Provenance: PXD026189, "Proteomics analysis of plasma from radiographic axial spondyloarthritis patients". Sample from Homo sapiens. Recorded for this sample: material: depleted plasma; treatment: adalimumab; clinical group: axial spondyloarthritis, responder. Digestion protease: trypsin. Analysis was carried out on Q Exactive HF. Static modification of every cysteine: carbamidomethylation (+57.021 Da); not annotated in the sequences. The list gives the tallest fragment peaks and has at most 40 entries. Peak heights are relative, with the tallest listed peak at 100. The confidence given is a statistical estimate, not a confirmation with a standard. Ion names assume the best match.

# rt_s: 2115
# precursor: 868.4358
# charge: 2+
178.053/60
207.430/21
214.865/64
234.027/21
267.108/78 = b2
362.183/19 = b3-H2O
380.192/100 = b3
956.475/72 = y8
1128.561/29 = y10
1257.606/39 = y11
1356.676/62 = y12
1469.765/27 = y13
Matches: {"EHLVQ[+0.9840]ATPENLQEAR": "high"}
Modified residues: deamidation on Q5; Chemical formula: C73H118N22O27; Theoretical neutral mass: 1734.8537 Da; Error: +1.9 ppm; Bond coverage: 5 of 14; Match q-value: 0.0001; Source protein: Inter-alpha-trypsin inhibitor heavy chain H3 (ITIH3, Q06033); Residues: 334-348; Taxon: Homo sapiens; Order not shown by the fragments: E1-H2, A6-T7, P8-R15